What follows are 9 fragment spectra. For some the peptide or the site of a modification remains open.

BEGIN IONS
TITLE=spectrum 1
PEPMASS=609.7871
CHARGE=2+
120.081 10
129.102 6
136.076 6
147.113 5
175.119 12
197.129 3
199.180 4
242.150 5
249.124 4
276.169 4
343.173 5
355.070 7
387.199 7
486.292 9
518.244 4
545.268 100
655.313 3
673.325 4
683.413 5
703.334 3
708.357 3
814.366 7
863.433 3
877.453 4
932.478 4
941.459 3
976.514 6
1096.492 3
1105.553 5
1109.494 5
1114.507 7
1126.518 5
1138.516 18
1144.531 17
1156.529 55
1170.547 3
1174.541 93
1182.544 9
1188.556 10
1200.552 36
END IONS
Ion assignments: {"y1": 175.12, "y2": 276.17, "y6-H2O^2": 343.17, "y6": 703.33}
Leading candidate: KESGGGPNDTTR (0.20); else M[+15.9949]SFQFVEEGK selected as M+1 (0.10)
Another sequence also explains some of the peaks.

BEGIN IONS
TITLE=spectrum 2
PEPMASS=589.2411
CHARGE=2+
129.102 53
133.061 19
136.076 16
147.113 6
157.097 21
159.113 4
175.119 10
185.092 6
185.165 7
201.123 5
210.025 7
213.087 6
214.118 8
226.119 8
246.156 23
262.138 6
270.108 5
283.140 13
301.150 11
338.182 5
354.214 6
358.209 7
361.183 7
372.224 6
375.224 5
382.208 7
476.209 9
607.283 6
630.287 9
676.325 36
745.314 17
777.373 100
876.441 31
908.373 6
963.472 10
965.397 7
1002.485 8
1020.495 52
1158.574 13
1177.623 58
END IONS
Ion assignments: {"immonium Y": 136.08, "y1": 175.12, "a2": 185.09, "b2": 213.09, "b3": 270.11, "y2": 338.18, "y4": 630.29, "y5": 745.31, "y6": 908.37, "y7": 965.40}
Leading candidate: [+26.0157]-EGGYDYEYR (0.35)

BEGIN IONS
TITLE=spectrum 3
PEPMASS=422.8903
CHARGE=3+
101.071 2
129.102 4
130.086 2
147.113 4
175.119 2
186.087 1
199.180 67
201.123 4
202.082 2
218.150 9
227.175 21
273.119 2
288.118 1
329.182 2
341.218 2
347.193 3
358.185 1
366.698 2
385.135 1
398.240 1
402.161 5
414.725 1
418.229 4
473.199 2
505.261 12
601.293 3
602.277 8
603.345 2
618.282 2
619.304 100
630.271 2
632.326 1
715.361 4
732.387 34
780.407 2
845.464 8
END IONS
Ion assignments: {"y1-H2O": 129.10, "y1-NH3": 130.09, "y1": 147.11, "y2-NH3": 201.12, "y2": 218.15, "b6-NH3^2": 358.19, "b6^2": 366.70, "int. DLYL": 505.26, "b5-H2O": 601.29, "b5-NH3": 602.28, "b5": 619.30, "b6-NH3": 715.36, "b6": 732.39}
Leading candidate: [+42.0106]-GKDLYLWMAK (0.35)

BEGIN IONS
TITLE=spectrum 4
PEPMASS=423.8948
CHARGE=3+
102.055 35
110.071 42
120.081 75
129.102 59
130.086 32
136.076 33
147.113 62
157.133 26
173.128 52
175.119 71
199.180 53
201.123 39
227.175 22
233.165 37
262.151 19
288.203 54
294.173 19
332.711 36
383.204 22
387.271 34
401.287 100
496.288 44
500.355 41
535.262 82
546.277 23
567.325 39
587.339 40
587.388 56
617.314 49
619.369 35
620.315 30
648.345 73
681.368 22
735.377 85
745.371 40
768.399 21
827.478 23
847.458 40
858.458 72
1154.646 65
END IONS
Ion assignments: {"immonium H": 110.07, "immonium F": 120.08, "y1": 175.12, "y2": 262.15, "y4": 546.28, "y5": 617.31, "y6": 745.37, "y7": 858.46}
Leading candidate: [+42.0106]-ANALLQAHFSR (0.85)
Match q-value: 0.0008

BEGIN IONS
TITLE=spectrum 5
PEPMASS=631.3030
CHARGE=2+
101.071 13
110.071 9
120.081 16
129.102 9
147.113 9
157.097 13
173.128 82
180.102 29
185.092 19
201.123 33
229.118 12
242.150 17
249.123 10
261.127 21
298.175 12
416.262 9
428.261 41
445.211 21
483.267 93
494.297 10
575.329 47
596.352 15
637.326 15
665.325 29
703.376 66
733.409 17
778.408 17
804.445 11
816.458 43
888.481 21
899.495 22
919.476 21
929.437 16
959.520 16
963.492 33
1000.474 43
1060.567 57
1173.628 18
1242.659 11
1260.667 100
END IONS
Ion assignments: {"immonium F": 120.08, "y1-H2O": 129.10, "y1": 147.11, "a2": 249.12}
Leading candidate: FETGTIFGNM[+15.9949]K selected as M+1 (0.30)

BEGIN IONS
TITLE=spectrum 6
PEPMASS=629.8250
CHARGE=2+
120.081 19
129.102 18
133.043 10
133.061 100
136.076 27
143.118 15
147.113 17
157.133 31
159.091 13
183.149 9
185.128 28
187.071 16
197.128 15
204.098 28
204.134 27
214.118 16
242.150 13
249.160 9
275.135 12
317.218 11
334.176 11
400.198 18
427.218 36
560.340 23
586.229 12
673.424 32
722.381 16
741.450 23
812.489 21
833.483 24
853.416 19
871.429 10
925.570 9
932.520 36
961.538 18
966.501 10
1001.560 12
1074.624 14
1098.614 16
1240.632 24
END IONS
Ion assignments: {"y1-H2O": 129.10, "a1": 133.04, "y1": 147.11, "y2": 204.13, "y3": 317.22, "y6": 560.34, "b5": 586.23, "y7": 673.42, "y10": 1001.56, "y11": 1098.61}
Leading candidate: C[+57.0215]PDNVIGSVIGK (0.99)
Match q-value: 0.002

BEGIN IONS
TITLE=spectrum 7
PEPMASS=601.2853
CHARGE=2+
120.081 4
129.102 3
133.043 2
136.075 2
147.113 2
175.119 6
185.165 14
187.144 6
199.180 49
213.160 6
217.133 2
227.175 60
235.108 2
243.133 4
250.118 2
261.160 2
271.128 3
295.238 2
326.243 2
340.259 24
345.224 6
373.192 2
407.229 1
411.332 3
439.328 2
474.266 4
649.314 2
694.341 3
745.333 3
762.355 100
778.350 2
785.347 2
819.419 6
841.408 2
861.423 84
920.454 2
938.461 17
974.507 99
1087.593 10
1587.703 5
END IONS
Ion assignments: {"immonium F": 120.08, "y1-H2O": 129.10, "immonium Y": 136.08, "y1": 147.11, "a2": 235.11, "y3": 407.23, "y6": 694.34, "y7": 841.41, "y8-H2O": 920.45, "y8": 938.46}
Leading candidate: FDPFTGEPYK selected as M+1 (0.90)
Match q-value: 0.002

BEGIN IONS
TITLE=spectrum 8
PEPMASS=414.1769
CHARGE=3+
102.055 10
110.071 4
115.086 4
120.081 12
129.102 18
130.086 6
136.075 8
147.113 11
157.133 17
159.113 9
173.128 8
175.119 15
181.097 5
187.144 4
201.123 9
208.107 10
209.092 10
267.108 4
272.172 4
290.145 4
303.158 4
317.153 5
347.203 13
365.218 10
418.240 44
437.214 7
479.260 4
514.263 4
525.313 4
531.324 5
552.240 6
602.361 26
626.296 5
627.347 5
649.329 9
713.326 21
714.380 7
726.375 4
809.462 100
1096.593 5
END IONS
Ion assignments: {"immonium E": 102.06, "immonium F": 120.08, "y1": 175.12, "y2": 290.15, "y3": 437.21, "y4": 552.24}
Leading candidate: GKDEEEDFDR selected as M+1 (0.85)
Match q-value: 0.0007

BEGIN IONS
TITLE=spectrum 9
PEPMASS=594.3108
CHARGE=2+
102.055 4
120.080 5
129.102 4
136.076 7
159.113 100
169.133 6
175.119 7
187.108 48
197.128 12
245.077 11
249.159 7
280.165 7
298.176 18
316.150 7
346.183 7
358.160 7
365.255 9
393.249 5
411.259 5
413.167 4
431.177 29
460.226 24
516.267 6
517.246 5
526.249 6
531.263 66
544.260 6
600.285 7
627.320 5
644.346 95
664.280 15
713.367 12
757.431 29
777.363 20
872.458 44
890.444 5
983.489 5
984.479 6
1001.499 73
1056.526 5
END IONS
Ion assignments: {"a2": 169.13, "y1": 175.12, "b2": 197.13, "b3-H2O": 280.17, "b3": 298.18, "b4-H2O": 393.25, "b4": 411.26, "y4": 517.25, "y5-CH4SO": 600.29, "y5": 664.28, "y6-CH4SO": 713.37, "y6": 777.36, "y7": 890.44}
Leading candidate: [+26.0157]-LGTLLM[+15.9949]NNNR (0.35)

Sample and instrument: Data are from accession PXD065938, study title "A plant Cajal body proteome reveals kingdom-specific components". The sample was obtained from Nicotiana benthamiana. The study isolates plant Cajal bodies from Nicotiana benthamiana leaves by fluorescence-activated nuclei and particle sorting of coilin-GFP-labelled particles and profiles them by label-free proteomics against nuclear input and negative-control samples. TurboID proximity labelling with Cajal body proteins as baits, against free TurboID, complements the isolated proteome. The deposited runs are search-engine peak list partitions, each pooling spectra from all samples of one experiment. Protease used: trypsin. Processing: isotope clusters collapsed and converted to charge 1; other peaks left as measured.